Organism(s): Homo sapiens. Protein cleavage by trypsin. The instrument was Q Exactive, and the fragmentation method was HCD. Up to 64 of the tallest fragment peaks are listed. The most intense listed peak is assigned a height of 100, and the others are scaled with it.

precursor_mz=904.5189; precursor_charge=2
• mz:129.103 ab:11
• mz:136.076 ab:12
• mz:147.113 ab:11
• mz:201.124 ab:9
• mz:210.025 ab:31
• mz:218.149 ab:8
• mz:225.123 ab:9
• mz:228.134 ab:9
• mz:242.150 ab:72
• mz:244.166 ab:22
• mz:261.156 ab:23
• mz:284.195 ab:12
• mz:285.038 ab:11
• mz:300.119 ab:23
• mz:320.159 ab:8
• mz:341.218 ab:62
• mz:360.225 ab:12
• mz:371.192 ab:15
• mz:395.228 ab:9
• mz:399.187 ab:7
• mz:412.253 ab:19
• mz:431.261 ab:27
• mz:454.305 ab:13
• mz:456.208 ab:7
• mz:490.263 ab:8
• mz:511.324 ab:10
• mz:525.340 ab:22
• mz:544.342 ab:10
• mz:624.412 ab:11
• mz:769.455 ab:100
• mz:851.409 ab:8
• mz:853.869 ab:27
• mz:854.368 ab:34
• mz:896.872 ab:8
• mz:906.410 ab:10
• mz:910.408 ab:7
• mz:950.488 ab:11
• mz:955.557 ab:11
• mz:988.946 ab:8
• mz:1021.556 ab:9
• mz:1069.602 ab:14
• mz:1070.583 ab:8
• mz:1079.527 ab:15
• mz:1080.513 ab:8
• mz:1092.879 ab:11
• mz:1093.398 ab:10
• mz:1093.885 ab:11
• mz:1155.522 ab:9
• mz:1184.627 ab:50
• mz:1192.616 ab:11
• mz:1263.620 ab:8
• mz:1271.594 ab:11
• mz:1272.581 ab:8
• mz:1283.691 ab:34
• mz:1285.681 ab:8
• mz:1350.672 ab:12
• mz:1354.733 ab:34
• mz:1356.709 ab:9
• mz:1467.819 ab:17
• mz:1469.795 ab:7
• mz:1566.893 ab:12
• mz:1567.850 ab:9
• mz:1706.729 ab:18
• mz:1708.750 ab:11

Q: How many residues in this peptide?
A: 17 residues in total.

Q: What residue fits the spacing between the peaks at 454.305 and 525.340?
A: The gap amounts to 71.035; the matching residue is alanine (A) at residue mass 71.037.

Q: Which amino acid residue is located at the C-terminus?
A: That is lysine (K).

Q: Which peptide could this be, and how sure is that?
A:
- IQVLAVDNSVPQIAVNK - 99%

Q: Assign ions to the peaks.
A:
147.113  y1
261.156  y2
360.225  y3
431.261  y4
544.342  y5
769.455  y7
955.557  y9
1069.602  y10
1184.627  y11
1283.691  y12
1354.733  y13
1467.819  y14
1566.893  y15
242.150  b2
341.218  b3
454.305  b4
525.340  b5
624.412  b6
129.103  y1-H2O
225.123  b2-NH3
228.134  int. QV
284.195  int. VLA
412.253  int. QVLA

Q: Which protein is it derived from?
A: FRAS1-related extracellular matrix protein 2 (FREM2, Q5SZK8), residues 1646 to 1662.

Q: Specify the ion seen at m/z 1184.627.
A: The peak at m/z 1184.627 belongs to y11, i.e. the last 11 residues (DNSVPQIAVNK), charge 1+.